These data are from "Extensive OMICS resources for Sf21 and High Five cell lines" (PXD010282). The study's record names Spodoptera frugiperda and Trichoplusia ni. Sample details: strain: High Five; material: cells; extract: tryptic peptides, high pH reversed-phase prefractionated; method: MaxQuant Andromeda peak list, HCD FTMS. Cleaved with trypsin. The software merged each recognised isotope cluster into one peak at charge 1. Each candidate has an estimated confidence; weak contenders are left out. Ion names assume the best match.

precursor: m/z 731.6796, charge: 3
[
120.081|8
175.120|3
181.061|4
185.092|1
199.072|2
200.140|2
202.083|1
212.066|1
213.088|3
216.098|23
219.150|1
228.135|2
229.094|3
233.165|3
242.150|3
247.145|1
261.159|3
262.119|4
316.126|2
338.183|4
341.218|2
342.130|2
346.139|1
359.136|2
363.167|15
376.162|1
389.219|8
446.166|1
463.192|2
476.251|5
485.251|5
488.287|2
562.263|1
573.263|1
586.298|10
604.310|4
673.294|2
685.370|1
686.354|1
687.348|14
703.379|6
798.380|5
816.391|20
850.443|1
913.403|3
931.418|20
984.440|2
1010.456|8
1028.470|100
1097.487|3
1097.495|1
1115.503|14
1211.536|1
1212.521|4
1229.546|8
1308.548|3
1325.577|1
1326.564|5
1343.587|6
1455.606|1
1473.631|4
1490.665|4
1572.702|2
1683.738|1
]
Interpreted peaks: 175.120 [y1 +R], 338.183 [y2 +Y], 485.251 [y3 +F], 586.298 [y4 +T], 687.348 [y5 +T], 816.391 [y6 +E], 931.418 [y7 +D], 1028.470 [y8 +P], 1115.503 [y9 +S], 1229.546 [y10 +N], 1343.587 [y11 +N], 1490.665 [y12 +F], 216.098 [b2 +SQ], 363.167 [b3 +F], 476.251 [b4 +L], 604.310 [b5 +Q], 703.379 [b6 +V], 850.443 [b7 +F], 798.380 [y6-H2O], 913.403 [y7-H2O], 1010.456 [y8-H2O], 1097.487 [y9-H2O], 1211.536 [y10-H2O], 1212.521 [y10-NH3], 1325.577 [y11-H2O], 1326.564 [y11-NH3], 1473.631 [y12-NH3], 1572.702 [y13-NH3], 199.072 [b2-NH3], 346.139 [b3-NH3], 685.370 [b6-H2O], 686.354 [b6-NH3], 185.092 [internal SP], 200.140 [internal QV-CO], 202.083 [internal NS], 213.088 [internal PD], 219.150 [internal VF-CO], 228.135 [internal QV], 229.094 [internal NN], 233.165 [internal FL-CO], 242.150 [internal LQ], 247.145 [internal VF], 261.159 [internal FL], 262.119 [internal FN], 316.126 [internal NNS], 341.218 [internal LQV], 342.130 [internal PDE], 376.162 [internal FNN], 389.219 [internal QFL], 463.192 [internal FNNS], 488.287 [internal FLQV], 120.081 [immonium F]
Possible sequences:
1. SQFLQVFNNSPDETTFYR	0.99
Mods: none
Formula: C99H141N25O32
Calculated monoisotopic mass: 2192.0174 Da
Backbone bonds with an ion: 16 of 17
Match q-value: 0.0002
Precursor neutral mass: 2192.017 Da
Residues whose order the peaks leave open: S1-Q2